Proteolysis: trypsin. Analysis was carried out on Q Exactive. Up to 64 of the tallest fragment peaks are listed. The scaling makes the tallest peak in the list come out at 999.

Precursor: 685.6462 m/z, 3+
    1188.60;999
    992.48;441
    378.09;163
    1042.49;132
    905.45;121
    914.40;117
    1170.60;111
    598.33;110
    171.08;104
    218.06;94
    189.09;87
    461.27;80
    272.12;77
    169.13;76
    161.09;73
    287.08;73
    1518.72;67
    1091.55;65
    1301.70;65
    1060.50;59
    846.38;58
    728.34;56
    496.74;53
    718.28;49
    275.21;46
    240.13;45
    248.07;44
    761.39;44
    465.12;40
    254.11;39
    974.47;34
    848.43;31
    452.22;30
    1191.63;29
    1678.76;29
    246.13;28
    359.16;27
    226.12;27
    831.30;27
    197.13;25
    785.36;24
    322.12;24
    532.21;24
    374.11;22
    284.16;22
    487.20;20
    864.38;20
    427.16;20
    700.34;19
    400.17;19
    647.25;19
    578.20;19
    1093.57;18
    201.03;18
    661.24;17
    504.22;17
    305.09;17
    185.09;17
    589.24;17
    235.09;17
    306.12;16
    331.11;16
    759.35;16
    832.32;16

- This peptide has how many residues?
  19 residues in total.

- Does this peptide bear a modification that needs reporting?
  Yes, as follows: carbamidomethylation on C5 and carbamidomethylation on C7.

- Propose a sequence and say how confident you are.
  STTSC[Carbamidomethyl]GC[Carbamidomethyl]LPVSGSYHGEKK 99%

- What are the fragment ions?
  y_2 (275.21) | y_4 (461.27) | y_5 (598.33) | y_6 (761.39) | y_7 (848.43) | y_8 (905.45) | y_9 (992.48) | y_9++ (496.74) | y_10 (1091.55) | y_11 (1188.60) | y_12 (1301.70) | y_15 (1678.76) | b_2 (189.09) | y_9-H2O (974.47) | y_11-H2O (1170.60) | b_2-H2O (171.08) | b_3-H2O (272.12) | b_4-H2O (359.16) | a_2 (161.09) | internal PV-CO (169.13) | internal PV (197.13) | internal C[Carbamidomethyl]G (218.06) | internal SC[Carbamidomethyl] (248.07) | internal PVS (284.16) | internal SC[Carbamidomethyl]G-H2O (287.08) | internal SC[Carbamidomethyl]G (305.09) | internal C[Carbamidomethyl]GC[Carbamidomethyl] (378.09) | internal HGEK (452.22) | internal SC[Carbamidomethyl]GC[Carbamidomethyl] (465.12) | internal YHGE (487.20)

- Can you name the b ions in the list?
  b2.

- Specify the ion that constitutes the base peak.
  Assignment for m/z 1188.60: y_11, i.e. the last 11 residues (PVSGSYHGEKK), charge 1+.

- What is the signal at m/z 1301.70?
  The peak at m/z 1301.70 is y_12: the last 12 residues (LPVSGSYHGEKK), charge 1+.